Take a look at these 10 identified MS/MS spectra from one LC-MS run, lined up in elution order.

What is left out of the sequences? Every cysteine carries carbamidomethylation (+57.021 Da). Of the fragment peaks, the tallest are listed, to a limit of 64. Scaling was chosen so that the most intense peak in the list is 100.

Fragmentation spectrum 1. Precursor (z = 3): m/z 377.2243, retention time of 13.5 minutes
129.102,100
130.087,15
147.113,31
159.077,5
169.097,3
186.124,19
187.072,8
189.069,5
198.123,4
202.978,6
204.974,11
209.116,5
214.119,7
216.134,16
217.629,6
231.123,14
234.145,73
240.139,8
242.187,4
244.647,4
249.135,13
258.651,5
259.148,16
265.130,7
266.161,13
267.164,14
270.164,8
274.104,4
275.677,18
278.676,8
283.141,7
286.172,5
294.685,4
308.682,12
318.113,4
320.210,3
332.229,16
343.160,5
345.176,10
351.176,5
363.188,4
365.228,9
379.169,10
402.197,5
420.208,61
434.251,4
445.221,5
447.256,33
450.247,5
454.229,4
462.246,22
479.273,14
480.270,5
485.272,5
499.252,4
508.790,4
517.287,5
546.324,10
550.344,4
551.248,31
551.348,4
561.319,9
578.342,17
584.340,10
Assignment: LKENVVDGKK
Posterior probability: 99%
Fragment matches: {"147.113": "y1", "332.229": "y3", "447.256": "y4", "546.324": "y5", "508.790": "y9^2", "242.187": "b2", "485.272": "b4", "584.340": "b5", "129.102": "y1-H2O", "130.087": "y1-NH3"}
Further peaks fit a co-eluting peptide: KHVNVMGESK (3+), giving y2 234.145, b2 266.161, y3 363.188, b3 365.228, y4 420.208, b4 479.273, y5 551.248, b5 578.342

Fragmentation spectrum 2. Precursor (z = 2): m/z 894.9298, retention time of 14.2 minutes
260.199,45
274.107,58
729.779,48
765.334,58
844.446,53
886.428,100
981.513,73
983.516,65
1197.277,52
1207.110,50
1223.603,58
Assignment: SGEEYNKHVEQNNIK
Posterior probability: 90%
Fragment matches: {"260.199": "y2", "844.446": "y7", "981.513": "y8", "274.107": "b3", "765.334": "b13^2", "886.428": "prec-NH3^2"}

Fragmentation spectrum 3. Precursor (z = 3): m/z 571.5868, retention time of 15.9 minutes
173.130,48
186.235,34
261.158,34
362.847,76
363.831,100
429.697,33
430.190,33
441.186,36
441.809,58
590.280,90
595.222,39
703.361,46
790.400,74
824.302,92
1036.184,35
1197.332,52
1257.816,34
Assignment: NDNHDNNVSIAEENK
Posterior probability: 90%
Fragment matches: {"261.158": "y2", "590.280": "y5", "703.361": "y6", "790.400": "y7", "824.302": "b7"}

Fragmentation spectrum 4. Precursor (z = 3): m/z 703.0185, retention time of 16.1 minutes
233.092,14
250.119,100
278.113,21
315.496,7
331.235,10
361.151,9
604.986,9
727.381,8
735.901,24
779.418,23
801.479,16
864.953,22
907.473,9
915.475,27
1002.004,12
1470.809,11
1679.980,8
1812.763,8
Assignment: NYTGNSPSENNKKVNEALK
Posterior probability: 90%
Fragment matches: {"331.235": "y3", "801.479": "y7", "1470.809": "y13", "735.901": "y13^2", "779.418": "y14^2", "864.953": "y16^2", "915.475": "y17^2", "278.113": "b2", "727.381": "y13-NH3^2", "361.151": "b3-H2O", "250.119": "a2"}

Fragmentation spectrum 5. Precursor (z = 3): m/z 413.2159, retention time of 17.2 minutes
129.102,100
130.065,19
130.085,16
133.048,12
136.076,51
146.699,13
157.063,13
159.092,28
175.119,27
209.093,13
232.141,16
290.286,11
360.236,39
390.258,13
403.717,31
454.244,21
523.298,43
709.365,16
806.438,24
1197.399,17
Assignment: SDKTPWYKGR
Posterior probability: 99%
Fragment matches: {"175.119": "y1", "232.141": "y2", "360.236": "y3", "523.298": "y4", "806.438": "y6", "403.717": "y6^2", "454.244": "y7^2", "136.076": "Y immonium", "159.092": "W immonium"}

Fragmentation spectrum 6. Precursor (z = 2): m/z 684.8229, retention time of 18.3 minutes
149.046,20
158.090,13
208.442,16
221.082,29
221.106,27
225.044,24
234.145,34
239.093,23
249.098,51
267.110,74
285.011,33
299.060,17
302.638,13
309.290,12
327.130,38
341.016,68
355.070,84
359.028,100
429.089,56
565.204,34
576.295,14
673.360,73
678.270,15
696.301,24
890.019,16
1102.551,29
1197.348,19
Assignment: EHSNDIPNDISK
Posterior probability: 90%
Fragment matches: {"234.145": "y2", "576.295": "y5", "673.360": "y6", "1102.551": "y10", "267.110": "b2", "696.301": "b6", "249.098": "b2-H2O", "565.204": "b5-H2O", "327.130": "PND internal"}

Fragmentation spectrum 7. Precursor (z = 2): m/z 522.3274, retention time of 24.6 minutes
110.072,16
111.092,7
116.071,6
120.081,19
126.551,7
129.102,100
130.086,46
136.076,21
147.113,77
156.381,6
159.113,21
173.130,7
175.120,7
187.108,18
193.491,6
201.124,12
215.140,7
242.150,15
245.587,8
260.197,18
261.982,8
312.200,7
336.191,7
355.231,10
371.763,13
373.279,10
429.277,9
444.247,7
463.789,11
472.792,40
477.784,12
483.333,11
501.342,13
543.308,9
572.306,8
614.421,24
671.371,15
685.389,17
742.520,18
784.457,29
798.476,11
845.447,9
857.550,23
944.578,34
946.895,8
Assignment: VSDKIQLIK
Posterior probability: 99%
Fragment matches: {"147.113": "y1", "260.197": "y2", "373.279": "y3", "501.342": "y4", "614.421": "y5", "742.520": "y6", "371.763": "y6^2", "857.550": "y7", "429.277": "y7^2", "944.578": "y8", "472.792": "y8^2", "187.108": "b2", "543.308": "b5", "671.371": "b6", "336.191": "b6^2", "784.457": "b7", "129.102": "y1-H2O", "130.086": "y1-NH3", "463.789": "y8-H2O^2", "159.113": "a2", "242.150": "IQ internal", "444.247": "SDKI internal"}

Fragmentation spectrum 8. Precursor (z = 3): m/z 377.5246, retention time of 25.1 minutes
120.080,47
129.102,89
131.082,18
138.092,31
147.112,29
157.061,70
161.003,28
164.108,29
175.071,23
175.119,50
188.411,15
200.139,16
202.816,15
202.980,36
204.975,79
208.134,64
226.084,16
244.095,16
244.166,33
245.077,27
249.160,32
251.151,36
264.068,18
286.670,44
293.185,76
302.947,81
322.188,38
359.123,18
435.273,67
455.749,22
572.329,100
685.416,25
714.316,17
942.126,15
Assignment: SDENIHIFR
Posterior probability: 99%
Fragment matches: {"175.119": "y1", "322.188": "y2", "435.273": "y3", "572.329": "y4", "286.670": "y4^2", "685.416": "y5", "455.749": "y7-H2O^2", "175.071": "a2", "359.123": "DEN internal", "120.080": "F immonium"}

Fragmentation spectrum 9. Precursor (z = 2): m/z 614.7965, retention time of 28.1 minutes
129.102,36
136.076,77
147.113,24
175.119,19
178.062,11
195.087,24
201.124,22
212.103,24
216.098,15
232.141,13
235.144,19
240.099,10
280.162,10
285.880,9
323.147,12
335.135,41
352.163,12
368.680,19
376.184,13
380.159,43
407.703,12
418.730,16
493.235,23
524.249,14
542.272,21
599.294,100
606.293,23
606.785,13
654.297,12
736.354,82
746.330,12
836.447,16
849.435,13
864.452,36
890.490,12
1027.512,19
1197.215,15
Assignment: (pyro)-QGPNLHGFYGR
Posterior probability: 99%
Fragment matches: {"175.119": "y1", "232.141": "y2", "542.272": "y4", "599.294": "y5", "736.354": "y6", "368.680": "y6^2", "849.435": "y7", "380.159": "b4", "352.163": "a4", "195.087": "HG internal", "212.103": "PN internal", "136.076": "Y immonium"}

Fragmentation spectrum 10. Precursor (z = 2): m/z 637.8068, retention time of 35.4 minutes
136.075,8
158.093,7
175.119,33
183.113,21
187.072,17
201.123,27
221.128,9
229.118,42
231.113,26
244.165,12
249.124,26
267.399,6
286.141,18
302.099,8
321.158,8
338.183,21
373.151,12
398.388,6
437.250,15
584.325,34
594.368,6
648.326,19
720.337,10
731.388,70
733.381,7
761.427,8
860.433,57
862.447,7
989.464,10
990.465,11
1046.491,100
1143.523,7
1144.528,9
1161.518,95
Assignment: IDGEEFFVYR
Posterior probability: 99%
Fragment matches: {"175.119": "y1", "338.183": "y2", "437.250": "y3", "584.325": "y4", "731.388": "y5", "860.433": "y6", "989.464": "y7", "1046.491": "y8", "1161.518": "y9", "229.118": "b2", "286.141": "b3", "158.093": "y1-NH3", "321.158": "y2-NH3", "1143.523": "y9-H2O", "201.123": "a2", "187.072": "GE internal", "302.099": "DGE internal", "136.075": "Y immonium", "990.465": "y7 M+1", "1144.528": "y9-H2O M+1"}

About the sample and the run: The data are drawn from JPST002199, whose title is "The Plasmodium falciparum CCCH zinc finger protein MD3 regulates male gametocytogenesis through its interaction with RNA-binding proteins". Sample details: organism: Plasmodium falciparum. The proteins had been digested by trypsin. The experiment used HCD for fragmentation.